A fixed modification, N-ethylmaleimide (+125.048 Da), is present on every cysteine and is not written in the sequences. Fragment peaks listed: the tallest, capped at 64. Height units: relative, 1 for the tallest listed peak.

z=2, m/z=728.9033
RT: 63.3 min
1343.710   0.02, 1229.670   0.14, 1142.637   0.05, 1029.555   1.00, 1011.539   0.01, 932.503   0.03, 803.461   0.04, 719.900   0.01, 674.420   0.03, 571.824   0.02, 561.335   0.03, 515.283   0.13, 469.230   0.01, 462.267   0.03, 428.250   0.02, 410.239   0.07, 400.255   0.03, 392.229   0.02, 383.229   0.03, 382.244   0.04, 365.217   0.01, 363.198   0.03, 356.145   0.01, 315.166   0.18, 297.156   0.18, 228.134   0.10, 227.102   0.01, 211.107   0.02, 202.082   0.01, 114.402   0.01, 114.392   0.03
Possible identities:
#1 INSLPEELVVTSR (near certain)
Modifications: none
Elemental formula: C63H109N17O22
Precursor mass error: -0.9 ppm
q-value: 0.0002
Precursor neutral mass: 1455.792 Da
Annotation:
1343.710   0.02 (y12), 1229.670   0.14 (y11), 1142.637   0.05 (y10), 1029.555   1.00 (y9), 1011.539   0.01 (y9-H2O), 932.503   0.03 (y8), 803.461   0.04 (y7), 719.900   0.01 (p-H2O²⁺), 674.420   0.03 (y6), 571.824   0.02 (y10²⁺), 561.335   0.03 (y5), 515.283   0.13 (y9²⁺), 469.230   0.01 (internal-LPEE), 462.267   0.03 (y4), 428.250   0.02 (b4), 410.239   0.07 (b4-H2O), 400.255   0.03 (a4), 392.229   0.02 (unassigned), 383.229   0.03 (unassigned), 382.244   0.04 (unassigned), 365.217   0.01 (unassigned), 363.198   0.03 (y3), 356.145   0.01 (internal-PEE), 315.166   0.18 (b3), 297.156   0.18 (b3-H2O), 228.134   0.10 (b2), 227.102   0.01 (internal-PE), 211.107   0.02 (b2-NH3), 202.082   0.01 (internal-NS), 114.402   0.01 (unassigned), 114.392   0.03 (unassigned)

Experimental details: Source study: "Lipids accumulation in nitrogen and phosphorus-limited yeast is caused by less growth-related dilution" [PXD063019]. The study covers Yarrowia lipolytica and Rhodotorula toruloides. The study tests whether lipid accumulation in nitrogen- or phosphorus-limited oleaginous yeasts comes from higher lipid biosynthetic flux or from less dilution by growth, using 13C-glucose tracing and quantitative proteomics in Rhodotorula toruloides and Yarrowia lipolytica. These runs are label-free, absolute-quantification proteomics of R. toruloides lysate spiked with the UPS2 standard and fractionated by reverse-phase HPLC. Recorded for this sample: strain: IFO0880; material: cells; method: label-free data-dependent acquisition, Orbitrap Fusion Lumos. The proteins underwent trypsin digestion. Peptide fragmentation: HCD.